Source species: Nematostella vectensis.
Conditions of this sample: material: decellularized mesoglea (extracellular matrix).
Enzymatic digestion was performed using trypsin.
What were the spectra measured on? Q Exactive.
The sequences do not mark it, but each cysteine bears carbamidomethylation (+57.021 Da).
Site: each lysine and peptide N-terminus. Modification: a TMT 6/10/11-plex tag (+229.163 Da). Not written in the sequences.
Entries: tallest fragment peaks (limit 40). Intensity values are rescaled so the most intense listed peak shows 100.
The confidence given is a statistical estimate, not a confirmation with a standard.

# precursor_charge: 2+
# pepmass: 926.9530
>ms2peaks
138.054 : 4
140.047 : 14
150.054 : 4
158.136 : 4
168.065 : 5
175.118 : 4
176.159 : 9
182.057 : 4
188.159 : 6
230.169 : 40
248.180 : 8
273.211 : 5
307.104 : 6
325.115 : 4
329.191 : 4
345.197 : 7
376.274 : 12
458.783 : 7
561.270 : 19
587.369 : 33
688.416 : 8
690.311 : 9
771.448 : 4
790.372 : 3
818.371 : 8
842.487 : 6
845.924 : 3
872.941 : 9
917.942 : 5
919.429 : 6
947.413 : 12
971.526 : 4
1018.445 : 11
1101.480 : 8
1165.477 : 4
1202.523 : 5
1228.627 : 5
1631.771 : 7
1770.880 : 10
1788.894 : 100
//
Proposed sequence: DTDEQEAM[Oxidation]TPNK
Estimated probability: 0.99
Modified residues: oxidation on M8; Chemical formula: C70[13C]8H127N17[15N]2O30S; Error: -0.6 ppm; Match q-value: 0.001; Taxon: Nematostella vectensis; Observed mass: 1851.891 Da; Residues the ladder does not order: T2-D3, P10-N11
Ions assigned: 376.274 y1 | 587.369 y3 | 688.416 y4 | 345.197 b1 | 561.270 b3 | 690.311 b4 | 818.371 b5 | 947.413 b6 | 1018.445 b7 | 1165.477 b8 | 771.448 y5-64 | 842.487 y6-64 | 971.526 y7-64 | 1228.627 y9-64 | 1101.480 b8-64 | 790.372 a5 | 917.942 precursor-18^2+ | 230.169 cleaved tag